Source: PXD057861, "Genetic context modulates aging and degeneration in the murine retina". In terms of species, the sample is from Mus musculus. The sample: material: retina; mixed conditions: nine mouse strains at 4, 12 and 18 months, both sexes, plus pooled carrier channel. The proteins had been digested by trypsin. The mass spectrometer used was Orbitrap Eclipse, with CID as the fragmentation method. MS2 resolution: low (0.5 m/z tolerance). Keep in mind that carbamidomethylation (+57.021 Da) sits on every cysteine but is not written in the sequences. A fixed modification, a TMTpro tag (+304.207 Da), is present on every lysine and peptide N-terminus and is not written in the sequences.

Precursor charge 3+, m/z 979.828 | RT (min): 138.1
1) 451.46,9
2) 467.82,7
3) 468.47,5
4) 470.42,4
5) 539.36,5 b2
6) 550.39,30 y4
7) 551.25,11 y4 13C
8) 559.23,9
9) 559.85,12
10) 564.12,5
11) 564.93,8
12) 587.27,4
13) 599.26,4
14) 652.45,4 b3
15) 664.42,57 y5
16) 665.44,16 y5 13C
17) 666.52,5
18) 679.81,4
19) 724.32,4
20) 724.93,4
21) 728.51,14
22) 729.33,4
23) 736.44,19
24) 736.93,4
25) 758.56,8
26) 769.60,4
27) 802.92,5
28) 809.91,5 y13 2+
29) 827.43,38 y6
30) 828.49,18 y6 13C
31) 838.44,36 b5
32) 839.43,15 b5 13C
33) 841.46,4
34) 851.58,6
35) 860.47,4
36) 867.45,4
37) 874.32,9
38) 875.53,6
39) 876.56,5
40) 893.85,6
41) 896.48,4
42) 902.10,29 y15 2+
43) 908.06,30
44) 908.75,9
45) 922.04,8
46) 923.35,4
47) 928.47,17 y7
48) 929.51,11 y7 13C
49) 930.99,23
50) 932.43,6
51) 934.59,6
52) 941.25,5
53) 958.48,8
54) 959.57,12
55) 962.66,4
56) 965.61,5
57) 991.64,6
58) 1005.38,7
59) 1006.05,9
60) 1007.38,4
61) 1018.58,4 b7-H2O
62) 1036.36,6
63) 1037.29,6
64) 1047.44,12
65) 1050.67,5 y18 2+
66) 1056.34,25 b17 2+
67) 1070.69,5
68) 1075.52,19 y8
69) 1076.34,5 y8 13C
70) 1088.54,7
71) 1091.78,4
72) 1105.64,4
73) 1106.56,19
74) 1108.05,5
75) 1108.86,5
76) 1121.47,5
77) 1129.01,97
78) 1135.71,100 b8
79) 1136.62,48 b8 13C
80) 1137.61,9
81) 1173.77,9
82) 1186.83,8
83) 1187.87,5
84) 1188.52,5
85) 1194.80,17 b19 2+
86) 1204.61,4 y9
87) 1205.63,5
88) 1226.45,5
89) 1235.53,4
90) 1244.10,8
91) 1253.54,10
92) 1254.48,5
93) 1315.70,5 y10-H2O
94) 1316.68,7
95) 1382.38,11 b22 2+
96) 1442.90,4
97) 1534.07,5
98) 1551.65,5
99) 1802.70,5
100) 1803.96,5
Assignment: YAIGEPTVPSTLAEEFTYNPFMR
Certainty: firm, 99%
Calculated monoisotopic mass: 2936.4591 Da
Intensity explained: 47%
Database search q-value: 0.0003
Precursor neutral mass: 2936.462 Da